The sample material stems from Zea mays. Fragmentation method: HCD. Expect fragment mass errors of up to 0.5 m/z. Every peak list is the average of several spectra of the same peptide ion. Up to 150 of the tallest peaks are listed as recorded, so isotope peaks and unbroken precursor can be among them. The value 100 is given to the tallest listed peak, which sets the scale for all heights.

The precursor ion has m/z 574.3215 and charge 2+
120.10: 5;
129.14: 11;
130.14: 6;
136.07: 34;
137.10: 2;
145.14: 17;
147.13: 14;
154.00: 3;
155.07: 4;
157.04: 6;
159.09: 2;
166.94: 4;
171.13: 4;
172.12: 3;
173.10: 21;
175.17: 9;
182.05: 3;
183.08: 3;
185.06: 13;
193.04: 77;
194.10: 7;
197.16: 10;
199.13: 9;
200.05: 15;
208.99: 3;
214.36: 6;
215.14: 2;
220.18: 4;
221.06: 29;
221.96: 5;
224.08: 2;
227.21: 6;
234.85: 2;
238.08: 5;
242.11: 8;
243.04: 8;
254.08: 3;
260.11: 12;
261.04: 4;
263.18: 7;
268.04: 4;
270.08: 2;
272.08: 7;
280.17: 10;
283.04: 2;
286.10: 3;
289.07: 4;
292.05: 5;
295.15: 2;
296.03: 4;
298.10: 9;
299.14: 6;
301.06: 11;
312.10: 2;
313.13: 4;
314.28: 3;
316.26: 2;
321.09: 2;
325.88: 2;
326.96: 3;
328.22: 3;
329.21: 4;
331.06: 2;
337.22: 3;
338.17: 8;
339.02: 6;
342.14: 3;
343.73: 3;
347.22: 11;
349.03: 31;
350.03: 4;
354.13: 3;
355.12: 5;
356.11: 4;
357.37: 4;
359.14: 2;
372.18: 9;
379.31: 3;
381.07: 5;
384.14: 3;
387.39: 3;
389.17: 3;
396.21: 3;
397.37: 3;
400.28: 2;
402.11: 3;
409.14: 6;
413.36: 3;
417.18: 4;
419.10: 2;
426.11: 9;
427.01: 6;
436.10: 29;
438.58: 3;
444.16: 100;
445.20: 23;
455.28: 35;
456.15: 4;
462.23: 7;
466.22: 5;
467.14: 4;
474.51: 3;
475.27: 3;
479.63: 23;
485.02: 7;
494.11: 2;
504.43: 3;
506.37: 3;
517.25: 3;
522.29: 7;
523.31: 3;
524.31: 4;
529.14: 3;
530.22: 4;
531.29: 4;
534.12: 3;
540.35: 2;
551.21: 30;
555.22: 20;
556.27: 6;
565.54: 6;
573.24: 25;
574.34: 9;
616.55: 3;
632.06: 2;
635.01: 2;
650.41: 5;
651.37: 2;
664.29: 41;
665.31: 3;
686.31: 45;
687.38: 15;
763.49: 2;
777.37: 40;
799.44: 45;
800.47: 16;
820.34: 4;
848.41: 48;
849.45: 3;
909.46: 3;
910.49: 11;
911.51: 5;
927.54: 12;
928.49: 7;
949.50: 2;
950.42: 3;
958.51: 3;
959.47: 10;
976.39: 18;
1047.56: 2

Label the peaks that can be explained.
* 136.07 = Imm-Y
* 147.13 = y1
* 193.04 = a2
* 221.06 = b2
* 242.11 = y2-H2O
* 243.04 = y2-NH3
* 260.11 = y2
* 321.09 = a3
* 331.06 = b3-H2O
* 347.22 = y3
* 349.03 = b3
* 350.03 = b3 13C
* 426.11 = y4-H2O
* 444.16 = y4 or b4-H2O
* 462.23 = b4
* 555.22 = y5-H2O
* 686.31 = y6
* 687.38 = y6 13C
* 799.44 = y7
* 800.47 = y7 13C
* 909.46 = y8-H2O
* 910.49 = y8-NH3
* 911.51 = y8-NH3 13C
* 927.54 = y8
* 928.49 = y8 13C

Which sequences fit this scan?
GYQLLEPSIK, firm, 99%

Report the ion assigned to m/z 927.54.
m/z 927.54 is labelled y8, which refers to the last 8 residues (QLLEPSIK), charge 1+.